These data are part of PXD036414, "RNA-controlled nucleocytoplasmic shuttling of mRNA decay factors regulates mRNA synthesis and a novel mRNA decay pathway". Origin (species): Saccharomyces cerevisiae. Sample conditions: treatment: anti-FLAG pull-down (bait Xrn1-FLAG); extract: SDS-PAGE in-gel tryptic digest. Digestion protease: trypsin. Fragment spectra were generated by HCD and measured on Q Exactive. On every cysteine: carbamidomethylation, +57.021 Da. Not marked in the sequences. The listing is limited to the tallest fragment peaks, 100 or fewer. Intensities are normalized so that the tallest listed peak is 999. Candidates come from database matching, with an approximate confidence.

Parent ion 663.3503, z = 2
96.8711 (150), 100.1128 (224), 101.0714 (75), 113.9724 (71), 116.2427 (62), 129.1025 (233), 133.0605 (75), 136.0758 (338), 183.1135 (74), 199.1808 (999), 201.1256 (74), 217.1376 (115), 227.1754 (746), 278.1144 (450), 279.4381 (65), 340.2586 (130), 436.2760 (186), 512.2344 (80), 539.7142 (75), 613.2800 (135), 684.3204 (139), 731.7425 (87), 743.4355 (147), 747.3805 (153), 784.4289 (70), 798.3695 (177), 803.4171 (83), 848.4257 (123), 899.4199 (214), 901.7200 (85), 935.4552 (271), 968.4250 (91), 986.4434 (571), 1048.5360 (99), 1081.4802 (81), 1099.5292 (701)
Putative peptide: IILSTNATYDSK
Posterior probability: 0.99
PTMs: none
Elemental formula: C58H96N14O21
Calculated monoisotopic mass: 1324.6874 Da
Matched intensity: 63%
Protein: Transcriptional regulatory protein RCO1 (RCO1, Q04779)
Species: Saccharomyces cerevisiae
Peak annotations:
| m/z | ion |
|---|---|
| 129.10 | y1-H2O |
| 136.08 | Y immonium |
| 183.11 | LS-H2O internal |
| 199.18 | a2 |
| 201.13 | LS internal |
| 227.18 | b2 |
| 340.26 | b3 |
| 512.23 | y4 |
| 613.28 | y5 |
| 684.32 | y6 |
| 798.37 | y7 |
| 899.42 | y8 |
| 968.43 | y9-H2O |
| 986.44 | y9 |
| 1099.53 | y10 |